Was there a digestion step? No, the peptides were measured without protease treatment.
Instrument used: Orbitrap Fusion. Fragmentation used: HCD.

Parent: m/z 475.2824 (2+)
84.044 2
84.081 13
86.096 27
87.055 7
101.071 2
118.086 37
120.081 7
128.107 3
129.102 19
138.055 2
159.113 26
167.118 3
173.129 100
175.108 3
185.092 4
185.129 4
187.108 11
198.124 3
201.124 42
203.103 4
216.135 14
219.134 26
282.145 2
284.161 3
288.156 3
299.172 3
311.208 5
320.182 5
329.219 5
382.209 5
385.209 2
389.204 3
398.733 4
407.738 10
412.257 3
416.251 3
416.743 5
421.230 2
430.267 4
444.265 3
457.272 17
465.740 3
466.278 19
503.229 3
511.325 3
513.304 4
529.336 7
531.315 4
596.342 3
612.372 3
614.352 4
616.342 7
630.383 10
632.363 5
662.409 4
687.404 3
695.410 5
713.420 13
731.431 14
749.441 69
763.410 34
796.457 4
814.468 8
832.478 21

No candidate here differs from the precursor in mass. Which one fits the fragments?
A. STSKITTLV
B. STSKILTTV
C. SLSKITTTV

Result: C, SLSKITTTV.

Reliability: 99%
What each peak is: y1+ 118.09, y2+ 219.13, y3+ 320.18, y4+ 421.23, y6+ 662.41, y7+ 749.44, b2+ 201.12, b3+ 288.16, b4+ 416.25, b5+ 529.34, b6+ 630.38, b7+ 731.43, b8+ 832.48, b8++ 416.74, b5-H2O+ 511.33, b6-H2O+ 612.37, b7-H2O+ 713.42, b8-H2O+ 814.47, b8-H2O++ 407.74, a2+ 173.13, p-H2O++ 466.28, int(TT-CO) 175.11, int(TT-H2O) 185.09, int(SK-H2O) 198.12, int(TT) 203.10, int(SK) 216.14, int(LSK-H2O) 311.21, int(LSK) 329.22, int(SKIT) 430.27, Imm-K-NH3 84.08, Imm-L/I 86.10